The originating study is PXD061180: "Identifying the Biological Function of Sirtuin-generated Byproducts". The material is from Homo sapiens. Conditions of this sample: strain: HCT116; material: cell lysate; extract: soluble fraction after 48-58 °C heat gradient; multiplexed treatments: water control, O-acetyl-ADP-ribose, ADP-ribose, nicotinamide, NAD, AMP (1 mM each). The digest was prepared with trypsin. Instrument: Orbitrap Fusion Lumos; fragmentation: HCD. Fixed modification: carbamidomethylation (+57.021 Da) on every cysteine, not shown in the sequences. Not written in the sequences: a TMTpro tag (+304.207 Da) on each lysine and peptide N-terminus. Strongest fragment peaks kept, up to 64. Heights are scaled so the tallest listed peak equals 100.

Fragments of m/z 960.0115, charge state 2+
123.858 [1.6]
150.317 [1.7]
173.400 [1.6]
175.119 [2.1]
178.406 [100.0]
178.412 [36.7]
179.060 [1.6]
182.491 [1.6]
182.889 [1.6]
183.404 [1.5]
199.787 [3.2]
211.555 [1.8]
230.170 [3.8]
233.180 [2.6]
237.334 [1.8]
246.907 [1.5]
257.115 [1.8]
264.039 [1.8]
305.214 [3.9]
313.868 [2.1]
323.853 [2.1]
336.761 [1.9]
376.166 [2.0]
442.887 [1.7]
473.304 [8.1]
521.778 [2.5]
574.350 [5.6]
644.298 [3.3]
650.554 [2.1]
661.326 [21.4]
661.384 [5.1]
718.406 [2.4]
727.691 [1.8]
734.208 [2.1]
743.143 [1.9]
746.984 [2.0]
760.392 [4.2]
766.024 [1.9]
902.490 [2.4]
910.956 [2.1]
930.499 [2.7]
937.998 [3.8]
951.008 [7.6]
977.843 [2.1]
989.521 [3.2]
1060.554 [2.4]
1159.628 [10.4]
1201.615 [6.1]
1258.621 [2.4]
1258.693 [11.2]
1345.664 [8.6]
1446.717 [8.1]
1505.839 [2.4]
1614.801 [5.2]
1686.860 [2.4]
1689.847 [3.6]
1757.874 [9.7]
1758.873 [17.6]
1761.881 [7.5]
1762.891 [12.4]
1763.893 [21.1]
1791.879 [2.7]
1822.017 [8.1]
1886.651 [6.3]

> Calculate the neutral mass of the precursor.
By the relation M = (m/z − 1.00728) × 2, M is 1918.008 Da.

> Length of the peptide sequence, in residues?
17 amino acid residues.

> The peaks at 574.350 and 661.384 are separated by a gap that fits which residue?
Here the gap is 87.034, a match for serine (S) with its residue mass of 87.032.

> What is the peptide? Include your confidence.
PATSGPSSAVVPNTSSR (0.99)

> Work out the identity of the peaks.
175.119 → y(1)
661.326 → y(6)
760.392 → y(7)
930.499 → y(9)
1201.615 → y(12)
1345.664 → y(14)
1446.717 → y(15)
473.304 → b(2)
574.350 → b(3)
661.384 → b(4)
718.406 → b(5)
902.490 → b(7)
989.521 → b(8)
1060.554 → b(9)
1159.628 → b(10)
1258.693 → b(11)
644.298 → y(6)-NH3
951.008 → precursor-H2O^2
305.214 → whole tag

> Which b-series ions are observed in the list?
b2, b3, b4, b5, b7, b8, b9, b10 and b11.

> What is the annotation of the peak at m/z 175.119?
The peak at m/z 175.119 is the ion y(1), which here means the last residue (R), charge 1+.

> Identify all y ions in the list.
y1, y6, y7, y9, y12, y14 and y15.